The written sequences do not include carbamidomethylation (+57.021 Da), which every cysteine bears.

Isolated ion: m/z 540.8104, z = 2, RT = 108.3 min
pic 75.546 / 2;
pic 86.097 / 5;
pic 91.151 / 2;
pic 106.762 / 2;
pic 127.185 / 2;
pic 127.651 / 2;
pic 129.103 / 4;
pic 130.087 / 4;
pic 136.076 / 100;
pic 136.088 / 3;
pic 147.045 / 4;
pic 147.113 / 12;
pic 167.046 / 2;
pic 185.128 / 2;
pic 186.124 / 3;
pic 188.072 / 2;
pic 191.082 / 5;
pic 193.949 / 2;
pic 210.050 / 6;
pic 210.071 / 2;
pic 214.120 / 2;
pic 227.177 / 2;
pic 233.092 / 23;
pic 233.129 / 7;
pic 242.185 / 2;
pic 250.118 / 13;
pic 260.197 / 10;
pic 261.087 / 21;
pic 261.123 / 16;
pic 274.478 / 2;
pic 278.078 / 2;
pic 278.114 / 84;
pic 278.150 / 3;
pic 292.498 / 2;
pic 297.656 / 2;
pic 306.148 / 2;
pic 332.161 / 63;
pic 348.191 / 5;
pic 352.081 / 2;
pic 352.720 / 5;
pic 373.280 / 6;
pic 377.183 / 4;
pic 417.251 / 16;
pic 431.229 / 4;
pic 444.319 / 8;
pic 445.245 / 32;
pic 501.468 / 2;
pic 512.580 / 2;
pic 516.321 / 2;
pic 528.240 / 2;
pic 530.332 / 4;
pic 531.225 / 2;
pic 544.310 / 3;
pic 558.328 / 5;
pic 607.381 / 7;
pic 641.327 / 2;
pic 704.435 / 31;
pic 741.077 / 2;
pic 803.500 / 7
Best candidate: YNVPYAIIK
P(correct): 0.99
Alternative assignments: none
Mods: none | Molecular formula: C53H81N11O13 | Calculated monoisotopic mass: 1079.6015 Da | Precursor mass error: +4.4 ppm | Explained intensity: 81% | Source protein: Large ribosomal subunit protein eL8 (rpl-7A, Q966C6) | Protein's organism: Caenorhabditis elegans
What each peak is:
pic 75.546 / 2 "?";
pic 86.097 / 5 "immonium L/I";
pic 91.151 / 2 "?";
pic 106.762 / 2 "?";
pic 127.185 / 2 "?";
pic 127.651 / 2 "?";
pic 129.103 / 4 "y1-H2O";
pic 130.087 / 4 "y1-NH3";
pic 136.076 / 100 "immonium Y";
pic 136.088 / 3 "?";
pic 147.045 / 4 "?";
pic 147.113 / 12 "y1";
pic 167.046 / 2 "?";
pic 185.128 / 2 "int AI";
pic 186.124 / 3 "int NV-CO";
pic 188.072 / 2 "?";
pic 191.082 / 5 "?";
pic 193.949 / 2 "?";
pic 210.050 / 6 "?";
pic 210.071 / 2 "?";
pic 214.120 / 2 "int NV";
pic 227.177 / 2 "int II";
pic 233.092 / 23 "?";
pic 233.129 / 7 "int PY-CO";
pic 242.185 / 2 "y2-H2O";
pic 250.118 / 13 "a2";
pic 260.197 / 10 "y2";
pic 261.087 / 21 "b2-NH3";
pic 261.123 / 16 "int PY";
pic 274.478 / 2 "?";
pic 278.078 / 2 "?";
pic 278.114 / 84 "b2";
pic 278.150 / 3 "?";
pic 292.498 / 2 "?";
pic 297.656 / 2 "?";
pic 306.148 / 2 "?";
pic 332.161 / 63 "int PYA";
pic 348.191 / 5 "int YAI";
pic 352.081 / 2 "?";
pic 352.720 / 5 "y6++";
pic 373.280 / 6 "y3";
pic 377.183 / 4 "b3";
pic 417.251 / 16 "?";
pic 431.229 / 4 "int VPYA";
pic 444.319 / 8 "y4";
pic 445.245 / 32 "int PYAI";
pic 501.468 / 2 "?";
pic 512.580 / 2 "?";
pic 516.321 / 2 "?";
pic 528.240 / 2 "?";
pic 530.332 / 4 "?";
pic 531.225 / 2 "?";
pic 544.310 / 3 "?";
pic 558.328 / 5 "int PYAII";
pic 607.381 / 7 "y5";
pic 641.327 / 2 "?";
pic 704.435 / 31 "y6";
pic 741.077 / 2 "?";
pic 803.500 / 7 "y7"

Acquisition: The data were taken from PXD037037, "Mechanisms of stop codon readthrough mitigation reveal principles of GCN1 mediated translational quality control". Species listed for the study: Caenorhabditis elegans and Homo sapiens. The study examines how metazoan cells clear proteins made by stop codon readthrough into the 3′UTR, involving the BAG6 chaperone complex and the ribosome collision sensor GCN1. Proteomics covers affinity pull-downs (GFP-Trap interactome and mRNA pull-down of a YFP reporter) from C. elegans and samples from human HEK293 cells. The digestion used trypsin. MS/MS on Q Exactive HF, fragmentation by HCD.